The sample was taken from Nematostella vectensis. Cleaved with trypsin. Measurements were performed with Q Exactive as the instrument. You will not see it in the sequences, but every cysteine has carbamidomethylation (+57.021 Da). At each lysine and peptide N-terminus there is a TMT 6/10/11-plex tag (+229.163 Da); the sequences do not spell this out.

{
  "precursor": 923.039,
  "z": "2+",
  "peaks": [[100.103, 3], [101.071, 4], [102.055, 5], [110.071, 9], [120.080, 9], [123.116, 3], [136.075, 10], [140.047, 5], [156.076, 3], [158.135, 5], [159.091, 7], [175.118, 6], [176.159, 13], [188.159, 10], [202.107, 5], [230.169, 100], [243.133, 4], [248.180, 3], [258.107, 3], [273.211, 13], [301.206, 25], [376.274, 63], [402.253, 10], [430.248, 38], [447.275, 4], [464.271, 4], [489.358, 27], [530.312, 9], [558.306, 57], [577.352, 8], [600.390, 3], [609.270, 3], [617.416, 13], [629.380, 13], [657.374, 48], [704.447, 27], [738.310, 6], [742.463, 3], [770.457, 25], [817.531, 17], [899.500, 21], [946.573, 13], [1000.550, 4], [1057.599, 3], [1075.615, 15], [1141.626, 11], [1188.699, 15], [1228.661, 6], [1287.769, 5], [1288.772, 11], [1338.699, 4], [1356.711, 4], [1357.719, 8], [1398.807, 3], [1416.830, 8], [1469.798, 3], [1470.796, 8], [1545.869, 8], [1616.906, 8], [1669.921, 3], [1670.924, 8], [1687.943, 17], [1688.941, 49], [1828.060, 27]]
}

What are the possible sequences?
AEQVIEELSQLK
How sure: 99%

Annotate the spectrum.
376.274 y1 | 489.358 y2 | 617.416 y3 | 704.447 y4 | 817.531 y5 | 946.573 y6 | 1075.615 y7 | 1188.699 y8 | 1287.769 y9 | 301.206 b1 | 430.248 b2 | 558.306 b3 | 657.374 b4 | 770.457 b5 | 899.500 b6 | 1141.626 b8 | 1228.661 b9 | 1356.711 b10 | 1469.798 b11 | 600.390 y3-NH3 | 1057.599 y7-H2O | 1398.807 y10-NH3 | 1338.699 b10-H2O | 273.211 a1 | 402.253 a2 | 530.312 a3 | 629.380 a4 | 742.463 a5 | 243.133 int(IE) | 258.107 int(EQ) | 101.071 immonium Q | 102.055 immonium E | 230.169 tag ion